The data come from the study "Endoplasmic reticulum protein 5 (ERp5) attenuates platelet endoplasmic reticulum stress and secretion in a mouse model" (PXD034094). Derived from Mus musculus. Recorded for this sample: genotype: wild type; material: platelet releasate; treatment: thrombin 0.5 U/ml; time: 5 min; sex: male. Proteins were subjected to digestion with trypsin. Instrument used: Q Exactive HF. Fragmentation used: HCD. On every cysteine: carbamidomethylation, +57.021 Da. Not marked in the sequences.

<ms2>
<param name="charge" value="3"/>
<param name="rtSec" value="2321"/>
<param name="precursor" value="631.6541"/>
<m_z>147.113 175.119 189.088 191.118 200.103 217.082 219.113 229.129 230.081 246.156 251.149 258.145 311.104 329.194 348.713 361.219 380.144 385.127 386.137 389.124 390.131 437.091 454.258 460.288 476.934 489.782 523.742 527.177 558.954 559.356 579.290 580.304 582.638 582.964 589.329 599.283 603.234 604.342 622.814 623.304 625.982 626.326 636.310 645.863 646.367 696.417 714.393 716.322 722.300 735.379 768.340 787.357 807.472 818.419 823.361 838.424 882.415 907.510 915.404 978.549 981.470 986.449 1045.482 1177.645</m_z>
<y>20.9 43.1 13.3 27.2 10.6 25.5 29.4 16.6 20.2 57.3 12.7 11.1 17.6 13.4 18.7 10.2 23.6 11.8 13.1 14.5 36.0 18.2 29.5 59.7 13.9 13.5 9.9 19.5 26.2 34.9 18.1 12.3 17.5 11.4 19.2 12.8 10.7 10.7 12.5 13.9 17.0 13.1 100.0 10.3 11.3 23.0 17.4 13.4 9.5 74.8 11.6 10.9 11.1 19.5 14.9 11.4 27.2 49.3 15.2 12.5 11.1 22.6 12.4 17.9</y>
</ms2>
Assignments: 175.119 = y1+; 361.219 = y3+; 460.288 = y4+; 559.356 = y5+; 696.417 = y6+; 348.713 = y6++; 907.510 = y8+; 454.258 = y8++; 978.549 = y9+; 489.782 = y9++; 1177.645 = y11+; 589.329 = y11++; 645.863 = y12++; 714.393 = y13++; 558.954 = y15+++; 582.638 = y16+++; 219.113 = b2+; 603.234 = b5+; 716.322 = b6+; 787.357 = b7+; 915.404 = b8+; 986.449 = b9+; 599.283 = b11++; 191.118 = a2+; 625.982 = precursor-NH3+++; 385.127 = internal-SCH; 646.367 = internal-PNHVVV
Candidate: FASCHLAQAPNHVVVSR, probability 99%
Modifications: only the fixed ones
Chemical formula: C82H129N27O23S
Share of listed intensity explained: 43%
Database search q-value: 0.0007
Specificity: one end was not made by the enzyme
Order not fixed by the main ion series: S3-C4, P10-N11, V15-S16